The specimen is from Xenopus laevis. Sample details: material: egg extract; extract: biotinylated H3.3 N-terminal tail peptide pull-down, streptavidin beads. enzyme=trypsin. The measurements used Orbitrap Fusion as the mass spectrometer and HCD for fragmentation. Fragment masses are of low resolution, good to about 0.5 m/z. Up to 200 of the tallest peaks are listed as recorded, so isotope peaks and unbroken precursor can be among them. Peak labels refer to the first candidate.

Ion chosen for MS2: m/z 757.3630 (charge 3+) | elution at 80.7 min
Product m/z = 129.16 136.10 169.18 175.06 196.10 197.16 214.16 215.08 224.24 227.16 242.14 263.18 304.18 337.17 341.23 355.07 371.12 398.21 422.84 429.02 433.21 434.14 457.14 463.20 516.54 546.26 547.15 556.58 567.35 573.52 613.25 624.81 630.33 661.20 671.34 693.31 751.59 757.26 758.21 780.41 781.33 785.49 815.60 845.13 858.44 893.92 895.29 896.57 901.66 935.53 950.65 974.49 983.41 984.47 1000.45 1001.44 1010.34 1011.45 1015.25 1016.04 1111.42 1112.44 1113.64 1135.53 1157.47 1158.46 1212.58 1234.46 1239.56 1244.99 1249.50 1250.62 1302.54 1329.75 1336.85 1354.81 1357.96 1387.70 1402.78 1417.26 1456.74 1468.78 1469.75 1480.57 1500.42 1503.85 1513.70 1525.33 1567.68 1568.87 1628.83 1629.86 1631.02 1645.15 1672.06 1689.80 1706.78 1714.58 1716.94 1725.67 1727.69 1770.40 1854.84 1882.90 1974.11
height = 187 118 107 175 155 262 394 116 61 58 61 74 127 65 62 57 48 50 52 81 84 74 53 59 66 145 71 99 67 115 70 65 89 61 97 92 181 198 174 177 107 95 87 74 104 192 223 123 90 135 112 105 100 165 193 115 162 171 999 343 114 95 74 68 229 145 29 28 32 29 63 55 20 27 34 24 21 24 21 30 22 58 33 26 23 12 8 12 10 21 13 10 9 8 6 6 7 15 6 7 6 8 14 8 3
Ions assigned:
175.06: y1
304.18: y2
433.21: y3
546.26: y4
693.31: y5
780.41: y6
895.29: y7
1010.34: y8
1157.47: y9
1456.74: y12
1015.25: y17²⁺
242.14: b2
1000.45: b9
224.24: b2-H2O
214.16: a2
751.59: p-H2O³⁺
547.15: y4+i
781.33: y6+i
1001.44: b9+i
1158.46: y9+i
Candidates:
  QLPFRGDEGIFDDSFIEER (confidence 99%)
Molecular formula: C101H148N26O34
Share of listed intensity explained: 39%
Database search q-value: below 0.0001
Measured neutral mass: 2269.067 Da
Order not fixed by the main ion series: Q1-L2, P3-D7, E8-G9